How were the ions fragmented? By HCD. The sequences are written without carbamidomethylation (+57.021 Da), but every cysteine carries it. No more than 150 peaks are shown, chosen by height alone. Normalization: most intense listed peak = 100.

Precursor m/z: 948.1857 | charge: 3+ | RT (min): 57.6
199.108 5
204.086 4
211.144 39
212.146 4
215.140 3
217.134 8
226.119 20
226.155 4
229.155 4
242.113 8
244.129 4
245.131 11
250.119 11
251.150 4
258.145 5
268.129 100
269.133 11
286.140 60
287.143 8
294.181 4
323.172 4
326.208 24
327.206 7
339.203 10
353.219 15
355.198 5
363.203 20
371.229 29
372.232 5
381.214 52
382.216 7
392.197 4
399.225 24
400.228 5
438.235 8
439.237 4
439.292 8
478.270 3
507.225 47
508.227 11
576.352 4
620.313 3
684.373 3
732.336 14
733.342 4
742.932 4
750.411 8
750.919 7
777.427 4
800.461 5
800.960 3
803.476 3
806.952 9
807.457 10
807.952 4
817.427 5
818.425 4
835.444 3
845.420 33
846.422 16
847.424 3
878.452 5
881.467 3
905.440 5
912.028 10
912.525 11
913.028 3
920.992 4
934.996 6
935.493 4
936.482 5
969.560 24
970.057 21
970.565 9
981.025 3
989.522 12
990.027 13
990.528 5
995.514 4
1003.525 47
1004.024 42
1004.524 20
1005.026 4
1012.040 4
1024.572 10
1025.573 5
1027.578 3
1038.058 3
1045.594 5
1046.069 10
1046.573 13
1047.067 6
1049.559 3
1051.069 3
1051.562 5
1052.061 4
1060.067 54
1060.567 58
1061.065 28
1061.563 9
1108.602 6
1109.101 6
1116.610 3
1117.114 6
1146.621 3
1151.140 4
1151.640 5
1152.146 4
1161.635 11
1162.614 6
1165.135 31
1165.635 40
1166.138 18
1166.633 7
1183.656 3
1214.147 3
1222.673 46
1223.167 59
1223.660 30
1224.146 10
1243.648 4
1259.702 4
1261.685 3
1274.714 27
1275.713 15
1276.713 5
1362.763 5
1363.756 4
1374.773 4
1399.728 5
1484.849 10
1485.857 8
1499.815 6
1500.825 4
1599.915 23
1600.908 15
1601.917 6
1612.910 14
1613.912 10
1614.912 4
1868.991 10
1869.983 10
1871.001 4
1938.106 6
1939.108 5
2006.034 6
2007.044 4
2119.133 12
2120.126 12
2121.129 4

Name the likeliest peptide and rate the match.
- SPTIPFFDPQIPKLTDLENLHLPLP (very high)

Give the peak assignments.
229.155 y2, 326.208 y3, 439.292 y4, 576.352 y5, 803.476 y7, 1045.594 y9, 1261.685 y11, 1374.773 y12, 1599.915 y14, 800.461 y14^2, 1938.106 y17, 969.560 y17^2, 1222.673 y21^2, 286.140 b3, 399.225 b4, 905.440 b8, 1243.648 b11, 211.144 y2-H2O, 1484.849 y13-H2O, 742.932 y13-H2O^2, 912.028 y16-H2O^2, 1165.135 y20-H2O^2, 1214.147 y21-NH3^2, 268.129 b3-H2O, 381.214 b4-H2O, 478.270 b5-H2O, 1012.040 b18-NH3^2, 258.145 a3, 371.229 a4, 199.108 internal-PT, 215.140 internal-TI, 217.134 internal-PF-CO, 226.119 internal-PQ, 226.155 internal-PK, 245.131 internal-PF, 251.150 internal-LH, 339.203 internal-PQI, 392.197 internal-PFF, 507.225 internal-PFFD, 732.336 internal-PFFDPQ, 212.146 y2-H2O+i, 269.133 b3-H2O+i, 287.143 b3+i, 372.232 a4+i, 382.216 b4-H2O+i, 400.228 b4+i, 508.227 internal-PFFD+i, 733.342 internal-PFFDPQ+i, 800.960 y14^2+i, 912.525 y16-H2O^2+i, 913.028 y16-H2O^2+2i, 970.057 y17^2+i, 970.565 y17^2+2i, 1165.635 y20-H2O^2+i, 1166.138 y20-H2O^2+2i, 1166.633 y20-H2O^2+3i, 1223.167 y21^2+i, 1223.660 y21^2+2i, 1485.857 y13-H2O+i, 1600.908 y14+i, 1601.917 y14+2i, 1939.108 y17+i

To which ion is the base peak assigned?
The signal at m/z 268.129 corresponds to b3-H2O, namely the first 3 residues (SPT), charge 1+ after loss of water.

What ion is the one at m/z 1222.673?
m/z 1222.673, ion y21^2, the last 21 residues (PFFDPQIPKLTDLENLHLPLP), charge 2+.